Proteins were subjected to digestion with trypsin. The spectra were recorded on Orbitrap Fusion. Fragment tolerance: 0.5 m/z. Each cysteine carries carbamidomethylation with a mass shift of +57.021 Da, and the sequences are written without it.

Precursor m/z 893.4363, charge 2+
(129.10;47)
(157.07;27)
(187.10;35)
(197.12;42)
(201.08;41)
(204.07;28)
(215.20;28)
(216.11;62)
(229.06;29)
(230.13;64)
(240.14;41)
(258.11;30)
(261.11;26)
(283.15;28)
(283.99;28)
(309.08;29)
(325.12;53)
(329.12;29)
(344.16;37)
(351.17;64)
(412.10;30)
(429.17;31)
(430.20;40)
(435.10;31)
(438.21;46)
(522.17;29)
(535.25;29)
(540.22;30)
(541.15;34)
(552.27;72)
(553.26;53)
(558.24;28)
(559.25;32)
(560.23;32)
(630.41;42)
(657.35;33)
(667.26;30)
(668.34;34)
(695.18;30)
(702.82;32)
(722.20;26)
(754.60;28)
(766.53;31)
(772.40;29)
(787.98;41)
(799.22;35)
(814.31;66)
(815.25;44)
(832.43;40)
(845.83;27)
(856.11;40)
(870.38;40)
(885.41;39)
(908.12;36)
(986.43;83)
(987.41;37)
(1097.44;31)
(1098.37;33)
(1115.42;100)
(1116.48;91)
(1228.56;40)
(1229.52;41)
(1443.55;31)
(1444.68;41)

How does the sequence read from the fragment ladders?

Precursor m/z 893.4363 at 2+ works out to 1784.858 Da neutral mass.

From a start of water plus a proton (19.018), the y ions read from the C-terminal end:
y2 204.07: +185.05 = a gap that may be A + N, or G + K/Q (this step gives no order)
y3 351.17: +147.10 = F
y4 438.21: +87.04 = S
y5 552.27: +114.06 = N
y6 667.26: +114.99 = D
y7 814.31: +147.05 = F
y8 885.41: +71.10 = A
y9 986.43: +101.02 = T
y10 1115.42: +128.99 = E
y11 1228.56: +113.14 = L/I
y13 1443.55: +214.99 = a gap that may be K/Q + S, or N + T (this step gives no order)
Going from the last y ion to the whole peptide (MH+): 342.32 = a gap that may be R + W (this step gives no order)

From the N-terminus, the b series, with one proton (1.007) as its origin:
b2 215.20: +214.19 = a gap that may be D + V, or L/I + T (this step gives no order)
b4 430.20: +215.00 = a gap that may be K/Q + S, or N + T (this step gives no order)
b5 558.24: +128.04 = K/Q

Between the cleavages of b 215.20 and y 1443.55, by the precursor mass: 128.12 = K/Q
Between the cleavages of b 430.20 and y 1443.55, by the precursor mass: 86.88 = S

Partial sequence: (214.19 Da)(K/Q)S(K/Q)LETAFDNSF(185.05 Da). Read L as L or I.

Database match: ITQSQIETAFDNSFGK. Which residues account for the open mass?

The gap of 214.19 is IT, calculated 214.132.
The gap of 185.05 is GK, calculated 185.116.
The whole peptide comes to 1784.858 Da, against 1784.858 measured.

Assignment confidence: confident, 99%
Annotation: {"129.10": "y1-H2O", "187.10": "a2", "197.12": "b2-H2O", "204.07": "y2", "215.20": "b2", "325.12": "b3-H2O", "351.17": "y3", "412.10": "b4-H2O", "430.20": "b4", "438.21": "y4", "535.25": "y5-NH3", "540.22": "b5-H2O", "552.27": "y5", "558.24": "b5", "667.26": "y6", "722.20": "y13²⁺", "772.40": "a7", "814.31": "y7", "815.25": "y7 M+1", "885.41": "y8", "986.43": "y9", "987.41": "y9 M+1", "1115.42": "y10", "1228.56": "y11", "1443.55": "y13"}